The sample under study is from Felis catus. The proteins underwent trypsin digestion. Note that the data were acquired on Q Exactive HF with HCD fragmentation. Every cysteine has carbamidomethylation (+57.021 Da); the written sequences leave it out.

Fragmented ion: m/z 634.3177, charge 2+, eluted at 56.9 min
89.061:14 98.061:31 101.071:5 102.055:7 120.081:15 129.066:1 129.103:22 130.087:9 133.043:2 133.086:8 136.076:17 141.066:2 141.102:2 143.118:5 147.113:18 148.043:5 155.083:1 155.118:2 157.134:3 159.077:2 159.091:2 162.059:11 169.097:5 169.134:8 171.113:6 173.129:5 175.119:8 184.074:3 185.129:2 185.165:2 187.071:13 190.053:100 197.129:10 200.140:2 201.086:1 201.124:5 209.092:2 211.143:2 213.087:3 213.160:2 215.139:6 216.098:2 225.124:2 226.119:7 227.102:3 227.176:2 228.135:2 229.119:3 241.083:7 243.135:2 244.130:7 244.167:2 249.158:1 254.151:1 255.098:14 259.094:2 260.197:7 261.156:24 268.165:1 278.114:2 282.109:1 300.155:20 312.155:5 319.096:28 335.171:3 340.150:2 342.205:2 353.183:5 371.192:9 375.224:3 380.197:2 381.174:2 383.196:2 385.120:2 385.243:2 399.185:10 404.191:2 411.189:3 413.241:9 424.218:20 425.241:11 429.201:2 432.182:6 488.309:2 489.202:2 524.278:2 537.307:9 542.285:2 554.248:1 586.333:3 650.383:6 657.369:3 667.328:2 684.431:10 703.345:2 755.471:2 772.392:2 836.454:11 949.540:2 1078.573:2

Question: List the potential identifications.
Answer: (ac)-M(ox)ELGELLYNK
Posterior probability: 99%

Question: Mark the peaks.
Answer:
imm. E 102.06
y1-H2O 129.10
y1-NH3 130.09
imm. Y 136.08
int LG-CO 143.12
y1 147.11
int GE-CO 159.08
a1 162.06
int LG 171.11
int GE 187.07
b1 190.05
int EL-CO 215.14
int EL-H2O 225.12
int LL 227.18
int EL 243.14
y2-NH3 244.13
b2-CH4SO 255.10
y2 261.16
int YN 278.11
int ELG 300.16
b2 319.10
a3 404.19
int LGEL 413.24
y3 424.22
int ELGE 429.20
b3 432.18
b4 489.20
y4 537.31
b5-CH4SO 554.25
y5 650.38
b6-CH4SO 667.33
y7 836.45
y8 949.54
y9 1078.57

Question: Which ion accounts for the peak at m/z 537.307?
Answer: At m/z 537.307: y4, corresponding to the last 4 residues (LYNK), charge 1+.

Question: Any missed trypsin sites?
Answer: Zero missed sites.

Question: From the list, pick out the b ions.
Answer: b1, b2, b3 and b4.